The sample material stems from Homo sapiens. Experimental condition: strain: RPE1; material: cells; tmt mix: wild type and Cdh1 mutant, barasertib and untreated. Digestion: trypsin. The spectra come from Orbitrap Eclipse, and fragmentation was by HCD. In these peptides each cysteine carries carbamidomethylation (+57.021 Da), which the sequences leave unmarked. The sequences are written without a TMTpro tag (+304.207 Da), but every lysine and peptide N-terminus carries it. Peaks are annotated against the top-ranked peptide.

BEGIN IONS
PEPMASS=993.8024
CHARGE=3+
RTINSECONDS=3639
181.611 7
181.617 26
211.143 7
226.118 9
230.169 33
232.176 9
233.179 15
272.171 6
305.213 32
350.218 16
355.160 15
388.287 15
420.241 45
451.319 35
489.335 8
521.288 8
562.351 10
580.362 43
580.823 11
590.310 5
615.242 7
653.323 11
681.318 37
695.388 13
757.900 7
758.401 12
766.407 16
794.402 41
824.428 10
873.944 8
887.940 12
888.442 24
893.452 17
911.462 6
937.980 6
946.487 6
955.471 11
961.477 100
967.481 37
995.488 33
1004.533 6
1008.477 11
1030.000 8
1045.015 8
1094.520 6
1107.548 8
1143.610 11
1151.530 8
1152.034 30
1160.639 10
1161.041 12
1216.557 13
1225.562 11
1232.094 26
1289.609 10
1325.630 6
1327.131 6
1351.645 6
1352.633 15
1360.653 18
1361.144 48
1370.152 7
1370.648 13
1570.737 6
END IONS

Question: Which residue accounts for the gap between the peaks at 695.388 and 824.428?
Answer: Gap of 129.040 observed, consistent with residue mass 129.043 for glutamate (E).

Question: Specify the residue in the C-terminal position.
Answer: It is lysine (K).

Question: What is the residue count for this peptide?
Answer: 19 residues long.

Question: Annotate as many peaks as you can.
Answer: 420.24 -> b1; 580.36 -> y2; 794.40 -> b4; 681.32 -> b3; 451.32 -> y1; 305.21 -> cleaved tag; 888.44 -> b12++ iso1; 893.45 -> y5-H3PO4; 766.41 -> a4; 355.16 -> internal-PQE; 695.39 -> y3; 887.94 -> b12++; 758.40 -> b10++ iso1; 580.82 -> b7++; 1008.48 -> y6-H3PO4; 653.32 -> a3; 1143.61 -> b7-NH3; 824.43 -> y4; 1160.64 -> b7; 562.35 -> y2-H2O; 1151.53 -> b17-H3PO4++; 521.29 -> b2; 1107.55 -> y7-H3PO4; 615.24 -> internal-PQEME; 757.90 -> b10++; 1004.53 -> b6

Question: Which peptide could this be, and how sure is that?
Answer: DTCLPLRPQEMEVDS(ph)EDEK
Probability: 99%
Other possibilities: none in contention

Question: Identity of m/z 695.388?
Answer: That peak, m/z 695.388, is y3: the last 3 residues (DEK), charge 1+.

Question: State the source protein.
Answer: Polycomb protein SUZ12 (SUZ12, Q15022), residues 569 to 587.

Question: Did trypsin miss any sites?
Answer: The peptide contains none.

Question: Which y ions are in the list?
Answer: y1, y2, y3 and y4.